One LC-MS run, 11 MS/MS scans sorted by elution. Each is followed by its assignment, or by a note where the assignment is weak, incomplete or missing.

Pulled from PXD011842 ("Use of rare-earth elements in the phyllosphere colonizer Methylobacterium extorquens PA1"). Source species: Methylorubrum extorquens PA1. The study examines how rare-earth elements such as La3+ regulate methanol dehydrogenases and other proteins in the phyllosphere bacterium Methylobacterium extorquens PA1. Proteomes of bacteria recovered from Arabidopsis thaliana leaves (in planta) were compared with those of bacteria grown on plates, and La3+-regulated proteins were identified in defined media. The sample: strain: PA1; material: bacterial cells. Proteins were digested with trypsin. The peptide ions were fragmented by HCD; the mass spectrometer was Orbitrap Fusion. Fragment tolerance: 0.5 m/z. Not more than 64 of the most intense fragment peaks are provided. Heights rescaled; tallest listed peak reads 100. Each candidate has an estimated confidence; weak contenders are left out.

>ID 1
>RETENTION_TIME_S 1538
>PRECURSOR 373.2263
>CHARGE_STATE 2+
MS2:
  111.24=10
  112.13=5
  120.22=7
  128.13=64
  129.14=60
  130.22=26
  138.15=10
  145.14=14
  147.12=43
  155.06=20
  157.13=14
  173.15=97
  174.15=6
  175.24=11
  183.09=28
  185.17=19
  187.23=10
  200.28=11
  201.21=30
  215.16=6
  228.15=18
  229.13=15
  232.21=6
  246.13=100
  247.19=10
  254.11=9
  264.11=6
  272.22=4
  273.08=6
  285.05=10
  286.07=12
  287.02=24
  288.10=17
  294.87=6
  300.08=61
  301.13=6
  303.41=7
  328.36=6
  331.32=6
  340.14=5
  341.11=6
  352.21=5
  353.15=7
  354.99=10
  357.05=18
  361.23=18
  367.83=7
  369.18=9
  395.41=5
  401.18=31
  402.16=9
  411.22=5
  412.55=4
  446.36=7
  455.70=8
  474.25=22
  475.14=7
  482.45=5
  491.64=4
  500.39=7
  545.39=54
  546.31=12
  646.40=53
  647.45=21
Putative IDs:
1) VTALDVK (prob. 95%)
Protein's organism: Methylorubrum extorquens
Fragment annotation:
147.12: y1
246.13: y2
361.23: y3
474.25: y4
545.39: y5
646.40: y6
201.21: b2
272.22: b3
500.39: b5
228.15: y2-H2O
183.09: b2-H2O
254.11: b3-H2O
173.15: a2
475.14: y4 isotope
546.31: y5 isotope
647.45: y6 isotope

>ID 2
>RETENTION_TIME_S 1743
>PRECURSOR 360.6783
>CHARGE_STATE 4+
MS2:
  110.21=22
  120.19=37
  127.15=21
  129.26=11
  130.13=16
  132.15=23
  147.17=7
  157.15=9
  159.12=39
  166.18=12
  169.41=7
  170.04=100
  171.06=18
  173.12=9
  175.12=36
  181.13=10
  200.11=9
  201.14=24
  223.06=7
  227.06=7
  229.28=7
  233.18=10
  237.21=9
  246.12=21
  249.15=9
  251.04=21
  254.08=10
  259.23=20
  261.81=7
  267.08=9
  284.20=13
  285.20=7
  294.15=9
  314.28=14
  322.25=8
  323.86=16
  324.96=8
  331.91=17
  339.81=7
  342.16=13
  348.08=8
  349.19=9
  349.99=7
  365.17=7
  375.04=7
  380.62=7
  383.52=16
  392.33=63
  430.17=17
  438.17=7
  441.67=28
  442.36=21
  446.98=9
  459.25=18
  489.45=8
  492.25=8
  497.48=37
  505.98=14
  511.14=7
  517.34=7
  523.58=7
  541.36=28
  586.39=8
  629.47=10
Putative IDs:
1) WGDAQVHEWRR (prob. 98%)
Protein's organism: Methylorubrum extorquens
Fragment annotation:
175.12: y1
517.34: y3
323.86: y4(2+)
392.33: y5(2+)
441.67: y6(2+)
505.98: y7(2+)
541.36: y8(2+)
430.17: b4
110.21: imm. H
159.12: imm. W

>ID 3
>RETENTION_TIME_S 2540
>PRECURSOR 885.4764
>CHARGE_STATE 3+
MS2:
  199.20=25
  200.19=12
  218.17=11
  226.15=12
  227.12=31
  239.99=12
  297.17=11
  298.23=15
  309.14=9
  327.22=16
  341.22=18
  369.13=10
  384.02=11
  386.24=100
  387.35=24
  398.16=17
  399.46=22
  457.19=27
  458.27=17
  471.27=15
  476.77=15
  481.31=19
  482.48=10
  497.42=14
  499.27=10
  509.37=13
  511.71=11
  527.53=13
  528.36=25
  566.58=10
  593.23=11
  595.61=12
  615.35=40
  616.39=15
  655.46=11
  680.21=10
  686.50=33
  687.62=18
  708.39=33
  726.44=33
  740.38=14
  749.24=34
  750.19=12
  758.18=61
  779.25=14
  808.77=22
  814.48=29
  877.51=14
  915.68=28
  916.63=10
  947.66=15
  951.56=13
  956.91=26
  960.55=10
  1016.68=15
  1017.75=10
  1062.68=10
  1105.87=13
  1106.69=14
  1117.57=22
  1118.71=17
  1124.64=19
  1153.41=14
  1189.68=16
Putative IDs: no confident match

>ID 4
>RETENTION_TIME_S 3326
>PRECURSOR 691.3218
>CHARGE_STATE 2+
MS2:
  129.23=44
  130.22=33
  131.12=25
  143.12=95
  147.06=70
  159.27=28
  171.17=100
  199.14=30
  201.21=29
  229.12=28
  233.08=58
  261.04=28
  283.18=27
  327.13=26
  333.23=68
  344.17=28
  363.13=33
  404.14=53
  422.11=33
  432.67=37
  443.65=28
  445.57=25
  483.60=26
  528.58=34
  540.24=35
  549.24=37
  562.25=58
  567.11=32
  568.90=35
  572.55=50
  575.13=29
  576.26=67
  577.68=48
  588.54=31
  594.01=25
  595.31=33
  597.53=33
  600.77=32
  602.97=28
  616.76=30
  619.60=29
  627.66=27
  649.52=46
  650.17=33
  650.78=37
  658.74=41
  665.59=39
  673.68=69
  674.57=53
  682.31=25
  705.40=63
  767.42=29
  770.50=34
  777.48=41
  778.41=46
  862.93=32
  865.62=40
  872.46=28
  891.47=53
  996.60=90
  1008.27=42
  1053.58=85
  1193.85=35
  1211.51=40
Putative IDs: no peptide assigned

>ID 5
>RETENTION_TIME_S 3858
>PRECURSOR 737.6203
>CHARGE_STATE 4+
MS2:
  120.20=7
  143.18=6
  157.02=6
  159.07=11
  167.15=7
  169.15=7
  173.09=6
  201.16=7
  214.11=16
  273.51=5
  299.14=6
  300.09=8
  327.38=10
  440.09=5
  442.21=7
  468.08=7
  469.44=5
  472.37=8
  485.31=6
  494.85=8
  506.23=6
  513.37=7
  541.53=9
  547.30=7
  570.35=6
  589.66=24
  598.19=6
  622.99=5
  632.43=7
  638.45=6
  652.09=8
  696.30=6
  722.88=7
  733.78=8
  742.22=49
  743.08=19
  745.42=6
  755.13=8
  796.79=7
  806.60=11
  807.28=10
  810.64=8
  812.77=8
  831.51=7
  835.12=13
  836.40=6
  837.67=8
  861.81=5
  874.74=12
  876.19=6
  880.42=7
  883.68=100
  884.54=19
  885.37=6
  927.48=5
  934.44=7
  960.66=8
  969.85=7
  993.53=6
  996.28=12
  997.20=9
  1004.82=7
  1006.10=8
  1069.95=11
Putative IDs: unknown

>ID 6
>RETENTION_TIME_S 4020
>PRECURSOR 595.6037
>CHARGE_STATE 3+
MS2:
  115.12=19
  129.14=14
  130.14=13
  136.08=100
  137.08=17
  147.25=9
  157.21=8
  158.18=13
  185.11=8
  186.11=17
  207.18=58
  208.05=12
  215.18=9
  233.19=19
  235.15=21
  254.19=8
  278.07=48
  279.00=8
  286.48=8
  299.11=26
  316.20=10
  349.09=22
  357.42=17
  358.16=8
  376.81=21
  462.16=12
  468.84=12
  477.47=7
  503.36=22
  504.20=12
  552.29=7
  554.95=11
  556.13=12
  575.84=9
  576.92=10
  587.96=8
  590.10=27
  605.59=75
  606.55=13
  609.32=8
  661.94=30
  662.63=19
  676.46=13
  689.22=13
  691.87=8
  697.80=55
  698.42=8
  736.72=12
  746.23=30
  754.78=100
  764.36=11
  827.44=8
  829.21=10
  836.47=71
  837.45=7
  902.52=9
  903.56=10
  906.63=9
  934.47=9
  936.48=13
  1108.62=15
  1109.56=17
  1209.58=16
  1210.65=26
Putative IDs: no reliable match

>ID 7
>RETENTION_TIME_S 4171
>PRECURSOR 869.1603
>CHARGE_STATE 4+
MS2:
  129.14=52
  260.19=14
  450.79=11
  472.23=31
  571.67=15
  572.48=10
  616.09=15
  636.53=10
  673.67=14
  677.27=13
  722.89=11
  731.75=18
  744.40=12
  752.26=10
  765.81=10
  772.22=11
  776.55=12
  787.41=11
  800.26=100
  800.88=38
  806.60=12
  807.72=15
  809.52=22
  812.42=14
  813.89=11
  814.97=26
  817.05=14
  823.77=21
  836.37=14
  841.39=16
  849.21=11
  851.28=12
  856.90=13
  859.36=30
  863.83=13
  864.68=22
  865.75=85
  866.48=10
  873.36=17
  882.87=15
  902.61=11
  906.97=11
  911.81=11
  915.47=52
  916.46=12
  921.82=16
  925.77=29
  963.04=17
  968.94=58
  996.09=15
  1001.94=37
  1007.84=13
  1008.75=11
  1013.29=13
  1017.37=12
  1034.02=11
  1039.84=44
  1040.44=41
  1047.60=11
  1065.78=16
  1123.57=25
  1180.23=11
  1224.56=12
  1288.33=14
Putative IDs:
1) GFALFTGKAGC(cam)AAC(cam)HSTWRFTDDSFHDIGLK (prob. 35%)
Fragment annotation:
260.19: y2
1040.44: b19(2+)
129.14: y1-H2O
812.42: y7-NH3
864.68: parent-H2O(4+)

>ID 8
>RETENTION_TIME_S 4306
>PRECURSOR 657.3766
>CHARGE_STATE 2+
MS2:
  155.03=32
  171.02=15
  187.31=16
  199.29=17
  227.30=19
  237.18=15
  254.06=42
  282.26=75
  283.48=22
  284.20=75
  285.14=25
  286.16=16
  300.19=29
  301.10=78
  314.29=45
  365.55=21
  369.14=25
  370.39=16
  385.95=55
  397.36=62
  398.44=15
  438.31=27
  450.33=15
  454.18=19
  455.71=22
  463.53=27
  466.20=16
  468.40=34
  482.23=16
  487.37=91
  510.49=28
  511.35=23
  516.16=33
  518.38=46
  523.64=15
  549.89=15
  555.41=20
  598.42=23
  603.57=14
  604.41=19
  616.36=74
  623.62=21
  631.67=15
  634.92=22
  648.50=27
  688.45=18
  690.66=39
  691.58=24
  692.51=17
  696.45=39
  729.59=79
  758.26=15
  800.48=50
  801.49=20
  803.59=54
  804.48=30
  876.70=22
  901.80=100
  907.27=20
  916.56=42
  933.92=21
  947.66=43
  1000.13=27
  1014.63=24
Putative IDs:
1) VSLLTALETPGGR (prob. 99%)
Fragment annotation:
487.37: y5
616.36: y6
729.59: y7
800.48: y8
901.80: y9
1014.63: y10
187.31: b2
300.19: b3
369.14: y4-NH3
282.26: b3-H2O
648.50: parent-H2O(2+)
801.49: y8 isotope

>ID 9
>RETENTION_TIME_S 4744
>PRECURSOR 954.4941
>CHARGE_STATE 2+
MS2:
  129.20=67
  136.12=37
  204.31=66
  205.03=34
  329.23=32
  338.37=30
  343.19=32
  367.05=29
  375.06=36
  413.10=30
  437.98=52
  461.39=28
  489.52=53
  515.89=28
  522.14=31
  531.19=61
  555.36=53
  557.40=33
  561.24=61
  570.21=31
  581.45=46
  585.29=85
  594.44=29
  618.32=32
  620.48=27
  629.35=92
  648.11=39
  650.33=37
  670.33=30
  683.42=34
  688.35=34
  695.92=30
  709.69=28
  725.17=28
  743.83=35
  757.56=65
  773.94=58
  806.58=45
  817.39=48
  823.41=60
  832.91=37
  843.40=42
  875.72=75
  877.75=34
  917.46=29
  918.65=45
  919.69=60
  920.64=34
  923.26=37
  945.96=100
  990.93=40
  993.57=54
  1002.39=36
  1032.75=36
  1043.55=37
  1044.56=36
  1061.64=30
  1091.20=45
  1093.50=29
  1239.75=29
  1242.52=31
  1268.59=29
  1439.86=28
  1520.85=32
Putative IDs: not identified

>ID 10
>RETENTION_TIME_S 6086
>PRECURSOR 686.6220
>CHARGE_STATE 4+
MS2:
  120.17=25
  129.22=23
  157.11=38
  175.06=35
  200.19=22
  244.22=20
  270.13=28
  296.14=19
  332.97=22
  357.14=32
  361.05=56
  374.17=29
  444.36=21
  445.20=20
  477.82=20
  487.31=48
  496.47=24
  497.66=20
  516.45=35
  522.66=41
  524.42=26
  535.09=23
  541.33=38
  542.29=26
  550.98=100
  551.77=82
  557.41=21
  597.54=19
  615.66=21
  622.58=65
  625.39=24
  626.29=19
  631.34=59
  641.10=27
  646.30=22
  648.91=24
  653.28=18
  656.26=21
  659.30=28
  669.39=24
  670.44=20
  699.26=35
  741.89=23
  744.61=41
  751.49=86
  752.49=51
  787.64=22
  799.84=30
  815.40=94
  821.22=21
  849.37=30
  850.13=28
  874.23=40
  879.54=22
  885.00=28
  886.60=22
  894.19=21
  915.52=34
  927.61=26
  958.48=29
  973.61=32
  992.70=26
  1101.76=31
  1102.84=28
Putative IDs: unassigned

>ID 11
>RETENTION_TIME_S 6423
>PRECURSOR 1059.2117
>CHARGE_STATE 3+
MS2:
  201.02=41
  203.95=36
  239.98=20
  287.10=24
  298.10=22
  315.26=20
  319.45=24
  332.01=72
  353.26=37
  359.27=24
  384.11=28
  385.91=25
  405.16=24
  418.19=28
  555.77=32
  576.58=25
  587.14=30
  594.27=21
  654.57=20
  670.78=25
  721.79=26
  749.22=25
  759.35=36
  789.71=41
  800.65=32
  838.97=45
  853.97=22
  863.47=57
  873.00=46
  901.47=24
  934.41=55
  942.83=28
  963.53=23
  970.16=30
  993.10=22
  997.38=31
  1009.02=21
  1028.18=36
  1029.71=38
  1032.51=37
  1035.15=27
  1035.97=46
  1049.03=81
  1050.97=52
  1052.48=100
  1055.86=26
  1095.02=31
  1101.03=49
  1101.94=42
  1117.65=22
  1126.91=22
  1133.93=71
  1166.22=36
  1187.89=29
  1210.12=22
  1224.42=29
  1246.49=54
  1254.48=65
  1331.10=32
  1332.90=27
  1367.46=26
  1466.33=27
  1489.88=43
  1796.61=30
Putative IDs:
1) EAMIAGLC(cam)ESPLTFQAIIIWRDELVDGK (prob. 90%)
Protein's organism: Methylorubrum extorquens
Fragment annotation:
203.95: y2
418.19: y4
1117.65: y9
1009.02: y17(2+)
1101.03: y19(2+)
1331.10: y23(2+)
201.02: b2
332.01: b3
287.10: b6(2+)
1029.71: b19(2+)
1254.48: b12-H2O